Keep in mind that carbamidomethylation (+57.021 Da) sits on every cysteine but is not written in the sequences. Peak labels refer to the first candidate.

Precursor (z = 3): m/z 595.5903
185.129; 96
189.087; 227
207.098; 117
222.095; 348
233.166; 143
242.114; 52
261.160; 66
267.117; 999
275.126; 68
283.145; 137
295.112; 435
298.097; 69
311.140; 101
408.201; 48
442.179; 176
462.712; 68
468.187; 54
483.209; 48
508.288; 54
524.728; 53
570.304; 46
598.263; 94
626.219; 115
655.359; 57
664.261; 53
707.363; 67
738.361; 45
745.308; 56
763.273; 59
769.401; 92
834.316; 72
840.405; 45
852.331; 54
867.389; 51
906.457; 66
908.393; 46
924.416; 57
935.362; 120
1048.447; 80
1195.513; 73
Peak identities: 267.117 -> a2, 295.112 -> b2, 189.087 -> y2-H2O, 442.179 -> b3, 233.166 -> int FL-CO, 283.145 -> int YF-CO, 207.098 -> y2, 311.140 -> int YF, 298.097 -> int HC, 275.126 -> int HH, 261.160 -> int FL, 745.308 -> b13-H2O++
Rank 1: MYFLTAHHCGMGTAST (uncertain)

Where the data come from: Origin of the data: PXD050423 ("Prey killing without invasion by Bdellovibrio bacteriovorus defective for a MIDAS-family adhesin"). Recorded for this sample: organism: Escherichia coli prey with Bdellovibrio bacteriovorus predator; strain: B. bacteriovorus HD100 Δbd0875 on E. coli S17-1; material: empty bdelloplasts enriched by Percoll gradient; genotype: predator deletion of bd0875 (MIDAS adhesin). Proteins were digested with trypsin. Mass spectrometer Q Exactive, fragmentation HCD.